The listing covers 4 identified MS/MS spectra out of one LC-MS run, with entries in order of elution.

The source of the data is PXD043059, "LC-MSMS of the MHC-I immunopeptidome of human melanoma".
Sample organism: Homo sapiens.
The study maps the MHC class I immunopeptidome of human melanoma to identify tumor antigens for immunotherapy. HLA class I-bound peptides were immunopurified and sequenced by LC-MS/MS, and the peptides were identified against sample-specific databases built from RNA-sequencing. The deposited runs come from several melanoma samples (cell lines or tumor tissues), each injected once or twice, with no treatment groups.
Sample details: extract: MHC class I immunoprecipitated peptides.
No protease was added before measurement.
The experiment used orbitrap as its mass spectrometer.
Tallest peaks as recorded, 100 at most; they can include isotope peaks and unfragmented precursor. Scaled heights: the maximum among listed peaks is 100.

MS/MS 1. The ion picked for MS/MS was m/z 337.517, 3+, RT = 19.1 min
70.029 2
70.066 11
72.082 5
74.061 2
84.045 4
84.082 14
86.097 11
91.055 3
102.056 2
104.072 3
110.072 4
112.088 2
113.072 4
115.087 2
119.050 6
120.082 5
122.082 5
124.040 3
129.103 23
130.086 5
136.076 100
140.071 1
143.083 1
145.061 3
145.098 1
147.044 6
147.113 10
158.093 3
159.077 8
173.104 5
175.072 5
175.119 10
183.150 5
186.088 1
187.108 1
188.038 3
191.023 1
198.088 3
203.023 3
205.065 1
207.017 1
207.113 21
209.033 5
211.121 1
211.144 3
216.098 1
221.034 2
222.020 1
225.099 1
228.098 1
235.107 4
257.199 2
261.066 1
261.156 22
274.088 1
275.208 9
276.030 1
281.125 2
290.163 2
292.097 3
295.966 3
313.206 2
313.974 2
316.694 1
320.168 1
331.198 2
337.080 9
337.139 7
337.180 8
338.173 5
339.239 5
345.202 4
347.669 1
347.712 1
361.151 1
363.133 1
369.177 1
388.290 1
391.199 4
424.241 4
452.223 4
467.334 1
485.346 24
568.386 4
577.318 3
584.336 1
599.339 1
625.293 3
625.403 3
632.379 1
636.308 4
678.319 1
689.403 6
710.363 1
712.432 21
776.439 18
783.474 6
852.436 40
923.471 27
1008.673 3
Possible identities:
1. YASGM[Oxidation]PIKK, probability 99%
Marked peaks:
immonium P 70.066
y1++ 74.061
immonium K-NH3 84.082
immonium L/I 86.097
y1-H2O 129.103
y1-NH3 130.086
immonium Y 136.076
int SG 145.061
y1 147.113
int AS 159.077
int PI-CO 183.150
int ASG-H2O 198.088
int GM[Oxidation] 205.065
a2 207.113
int PI 211.144
int ASG 216.098
b2 235.107
y2-H2O 257.199
int SGM[Oxidation]-H2O 274.088
y2 275.208
int SGM[Oxidation] 292.097
y6-CH4SO++ 313.206
y5++ 316.694
int PIK 339.239
y6++ 345.202
b4-H2O 361.151
int ASGM[Oxidation] 363.133
y3 388.290
y8++ 424.241
y4-H2O 467.334
y4 485.346
y5-CH4SO 568.386
y6-CH4SO 625.403
y5 632.379
y6 689.403
y7-CH4SO 712.432
y7 776.439
y8-CH4SO 783.474

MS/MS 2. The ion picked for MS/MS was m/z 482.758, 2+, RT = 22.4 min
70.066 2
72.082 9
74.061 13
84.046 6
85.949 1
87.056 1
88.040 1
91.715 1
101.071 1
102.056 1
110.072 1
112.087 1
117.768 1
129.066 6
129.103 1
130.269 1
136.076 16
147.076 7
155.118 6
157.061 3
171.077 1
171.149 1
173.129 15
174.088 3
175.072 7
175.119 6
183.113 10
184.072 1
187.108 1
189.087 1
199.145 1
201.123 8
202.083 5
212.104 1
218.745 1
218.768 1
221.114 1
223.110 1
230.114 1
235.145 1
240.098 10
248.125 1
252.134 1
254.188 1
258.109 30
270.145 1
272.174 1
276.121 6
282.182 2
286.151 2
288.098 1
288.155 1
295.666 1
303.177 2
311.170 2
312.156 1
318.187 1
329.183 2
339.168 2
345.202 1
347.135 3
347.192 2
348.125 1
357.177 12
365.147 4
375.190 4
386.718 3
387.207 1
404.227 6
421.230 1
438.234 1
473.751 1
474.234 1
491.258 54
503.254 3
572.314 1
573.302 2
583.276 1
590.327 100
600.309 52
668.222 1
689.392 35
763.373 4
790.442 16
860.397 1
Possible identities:
1. SSTVVSTQR, probability 99%
Marked peaks:
immonium V 72.082
immonium T 74.061
immonium Q-NH3 84.046
immonium Q 101.071
immonium R-NH3 112.087
a2 147.076
b2-H2O 157.061
int ST-H2O 171.077
int VV-CO 171.149
int TV-CO 173.129
b2 175.072
y1 175.119
int TV-H2O 183.113
int VS 187.108
int ST 189.087
int VV 199.145
int TV 201.123
int TQ-H2O 212.104
int TQ 230.114
a3 248.125
b3-H2O 258.109
int STV-H2O 270.145
b3 276.121
y2-NH3 286.151
int STV 288.155
y5++ 295.666
y2 303.177
y6++ 345.202
a4 347.192
b4-H2O 357.177
b4 375.190
y7-H2O++ 386.718
y7-NH3++ 387.207
y3 404.227
precursor-H2O++ 473.751
y4-NH3 474.234
y4 491.258
y5-H2O 572.314
y5-NH3 573.302
y5 590.327
y6 689.392
y7 790.442

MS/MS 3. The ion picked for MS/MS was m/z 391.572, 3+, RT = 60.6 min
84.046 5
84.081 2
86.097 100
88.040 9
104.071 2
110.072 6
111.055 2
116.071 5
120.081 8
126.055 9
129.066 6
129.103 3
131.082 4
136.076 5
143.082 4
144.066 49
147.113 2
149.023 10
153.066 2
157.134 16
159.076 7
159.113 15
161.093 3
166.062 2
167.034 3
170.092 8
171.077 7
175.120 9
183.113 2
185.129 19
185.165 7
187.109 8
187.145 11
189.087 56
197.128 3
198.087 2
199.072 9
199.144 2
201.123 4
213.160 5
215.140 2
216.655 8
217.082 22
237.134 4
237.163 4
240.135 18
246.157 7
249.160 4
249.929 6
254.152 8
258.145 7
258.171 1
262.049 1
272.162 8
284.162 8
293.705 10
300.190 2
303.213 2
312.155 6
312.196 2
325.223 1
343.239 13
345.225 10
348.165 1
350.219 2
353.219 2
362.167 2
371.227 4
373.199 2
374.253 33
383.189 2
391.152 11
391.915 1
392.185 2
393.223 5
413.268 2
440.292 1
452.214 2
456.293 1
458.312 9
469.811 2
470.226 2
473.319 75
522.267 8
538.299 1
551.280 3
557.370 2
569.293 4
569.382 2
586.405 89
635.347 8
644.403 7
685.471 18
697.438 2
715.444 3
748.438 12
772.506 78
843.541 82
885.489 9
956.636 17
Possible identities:
1. DTIASVLVARK, probability 99%
Marked peaks:
immonium K-NH3 84.081
immonium L/I 86.097
a1 88.040
y1-H2O 129.103
int AS-CO 131.082
y1 147.113
int IA-CO 157.134
int AS 159.076
int SV-CO 159.113
int IA 185.129
int VL-CO 185.165
int SV 187.109
int TI-CO 187.145
a2 189.087
int TI-H2O 197.128
b2-H2O 199.072
int VL 213.160
int TI 215.140
b2 217.082
y4++ 237.163
int ASV-H2O 240.135
int IAS-H2O 254.152
int ASV 258.145
int IAS 272.162
y5++ 293.705
int SVL 300.190
y2 303.213
b3-H2O 312.155
y6++ 343.239
int IASV 371.227
y3 374.253
b4-H2O 383.189
y8-H2O++ 413.268
y4-NH3 456.293
y9-H2O++ 469.811
b5-H2O 470.226
y4 473.319
b6-H2O 569.293
y5-NH3 569.382
y5 586.405
y6 685.471
y7 772.506
y8 843.541
Looks chimeric with: STVHLIEFAR [z=3] - y1 175.120, y2 246.157, y3 393.223, y4 522.267, b5 538.299, y5 635.347, y6 748.438, y7 885.489

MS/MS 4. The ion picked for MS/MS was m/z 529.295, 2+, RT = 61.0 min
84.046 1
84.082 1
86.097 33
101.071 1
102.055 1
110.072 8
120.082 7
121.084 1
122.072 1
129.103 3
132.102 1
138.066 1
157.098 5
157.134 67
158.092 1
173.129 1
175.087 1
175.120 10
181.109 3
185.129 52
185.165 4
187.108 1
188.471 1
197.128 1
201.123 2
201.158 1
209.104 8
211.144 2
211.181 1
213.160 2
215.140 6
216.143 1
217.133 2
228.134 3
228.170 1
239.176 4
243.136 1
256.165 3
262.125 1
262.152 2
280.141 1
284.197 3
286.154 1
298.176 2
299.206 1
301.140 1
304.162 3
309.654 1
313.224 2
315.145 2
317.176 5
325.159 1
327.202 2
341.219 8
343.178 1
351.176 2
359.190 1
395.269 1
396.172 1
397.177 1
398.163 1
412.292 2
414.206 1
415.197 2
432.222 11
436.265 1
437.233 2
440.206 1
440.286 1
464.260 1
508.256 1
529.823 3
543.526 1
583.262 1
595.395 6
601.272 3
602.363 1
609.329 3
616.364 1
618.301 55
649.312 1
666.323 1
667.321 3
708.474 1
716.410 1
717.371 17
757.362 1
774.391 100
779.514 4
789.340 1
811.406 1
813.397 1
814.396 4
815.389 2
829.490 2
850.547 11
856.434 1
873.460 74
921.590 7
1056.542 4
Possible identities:
1. AIVGVWQER, probability 99%
Marked peaks:
immonium E-H2O 84.046
immonium L/I 86.097
immonium Q 101.071
immonium E 102.055
int VG-CO 129.103
int VG 157.098
a2 157.134
y1-NH3 158.092
y1 175.120
b2 185.129
int IV-CO 185.165
int IV 213.160
int VGV 256.165
b3 284.197
y2-H2O 286.154
y4-NH3++ 301.140
y2 304.162
y4++ 309.654
a4 313.224
int WQ 315.145
b4 341.219
int GVW 343.178
y5++ 359.190
a5 412.292
y3-NH3 415.197
y3 432.222
y7++ 437.233
b5 440.286
y4-NH3 601.272
y4 618.301
y5 717.371
y6-NH3 757.362
y6 774.391
y7-NH3 856.434
y7 873.460
Looks chimeric with: HAAALPPLLR [z=2] - b2 209.104, b3 280.141, b4 351.176, b5 464.260, y5 595.395, y6 708.474, y7 779.514, y9 921.590